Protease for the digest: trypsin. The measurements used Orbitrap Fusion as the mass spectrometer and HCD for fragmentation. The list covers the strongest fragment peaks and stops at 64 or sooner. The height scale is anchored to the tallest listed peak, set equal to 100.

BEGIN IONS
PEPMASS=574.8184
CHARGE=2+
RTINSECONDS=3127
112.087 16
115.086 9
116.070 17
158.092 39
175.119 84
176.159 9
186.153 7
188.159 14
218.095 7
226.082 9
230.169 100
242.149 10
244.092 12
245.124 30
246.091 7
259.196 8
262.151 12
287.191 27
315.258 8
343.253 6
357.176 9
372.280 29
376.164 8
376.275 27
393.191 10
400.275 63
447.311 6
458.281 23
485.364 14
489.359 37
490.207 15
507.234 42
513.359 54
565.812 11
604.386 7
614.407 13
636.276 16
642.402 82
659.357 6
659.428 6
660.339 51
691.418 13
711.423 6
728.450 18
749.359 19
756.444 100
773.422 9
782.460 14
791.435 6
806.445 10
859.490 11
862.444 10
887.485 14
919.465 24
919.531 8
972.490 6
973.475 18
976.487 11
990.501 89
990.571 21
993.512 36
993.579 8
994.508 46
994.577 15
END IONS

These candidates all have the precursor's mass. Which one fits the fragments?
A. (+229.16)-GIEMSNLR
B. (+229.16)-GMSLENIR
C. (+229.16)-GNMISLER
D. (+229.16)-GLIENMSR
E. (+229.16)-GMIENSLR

Choice D, (+229.16)-GLIENMSR.

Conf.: very strong
Peaks accounted for: 175.119 [y1 +R], 262.151 [y2 +S], 393.191 [y3 +M], 507.234 [y4 +N], 636.276 [y5 +E], 749.359 [y6 +I], 862.444 [y7 +L], 287.191 [b1 +(+229.16)-G], 400.275 [b2 +L], 513.359 [b3 +I], 642.402 [b4 +E], 756.444 [b5 +N], 887.485 [b6 +M], 158.092 [y1-NH3], 245.124 [y2-NH3], 376.164 [y3-NH3], 490.207 [y4-NH3], 259.196 [a1], 372.280 [a2], 485.364 [a3], 614.407 [a4], 728.450 [a5], 859.490 [a6], 565.812 [precursor-H2O++], 218.095 [NM-CO internal], 226.082 [EN-H2O internal], 244.092 [EN internal], 246.091 [NM internal], 357.176 [IEN internal], 112.087 [immonium R-NH3], 230.169 [cleaved tag]